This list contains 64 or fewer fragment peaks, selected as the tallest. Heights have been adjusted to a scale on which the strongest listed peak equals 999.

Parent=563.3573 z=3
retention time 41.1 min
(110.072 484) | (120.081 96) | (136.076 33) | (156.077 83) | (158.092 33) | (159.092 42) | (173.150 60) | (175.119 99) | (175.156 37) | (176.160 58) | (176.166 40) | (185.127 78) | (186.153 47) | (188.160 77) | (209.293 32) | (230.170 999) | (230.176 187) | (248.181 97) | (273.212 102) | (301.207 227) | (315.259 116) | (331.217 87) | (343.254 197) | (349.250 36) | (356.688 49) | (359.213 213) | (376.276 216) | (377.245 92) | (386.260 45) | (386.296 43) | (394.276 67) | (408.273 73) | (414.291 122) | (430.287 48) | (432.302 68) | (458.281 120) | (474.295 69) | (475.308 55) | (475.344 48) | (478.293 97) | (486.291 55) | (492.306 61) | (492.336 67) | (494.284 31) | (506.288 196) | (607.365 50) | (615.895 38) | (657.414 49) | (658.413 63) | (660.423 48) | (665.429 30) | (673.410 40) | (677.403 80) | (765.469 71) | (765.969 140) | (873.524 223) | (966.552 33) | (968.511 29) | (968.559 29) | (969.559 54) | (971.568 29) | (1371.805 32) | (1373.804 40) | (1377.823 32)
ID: [+229.1629]-EVK[+229.1629]PVDSVK[+229.1629] [99%]
Theoretical neutral mass: 1687.0489 Da; Mass error: +0.7 ppm; Explained intensity: 35%; Bonds covered: 6 of 8; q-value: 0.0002
Peak labels:
230.17  whole tag
331.22  a1
359.21  b1
376.28  y1
408.27  b3^2
430.29  a2
458.28  b2
475.34  y2
607.37  b7^2
615.90  y7^2
665.43  y8^2
677.40  y4
873.52  y6

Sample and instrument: Sample: Homo sapiens. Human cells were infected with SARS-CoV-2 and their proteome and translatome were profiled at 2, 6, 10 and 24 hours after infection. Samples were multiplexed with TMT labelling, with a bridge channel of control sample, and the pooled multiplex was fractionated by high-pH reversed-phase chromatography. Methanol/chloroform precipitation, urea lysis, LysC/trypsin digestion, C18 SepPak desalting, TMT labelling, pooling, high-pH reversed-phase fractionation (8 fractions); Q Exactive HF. Recorded for this sample: run type: fraction series; material: cells; fraction: 4. Proteolysis: trypsin. MS/MS on Q Exactive HF, fragmentation by HCD.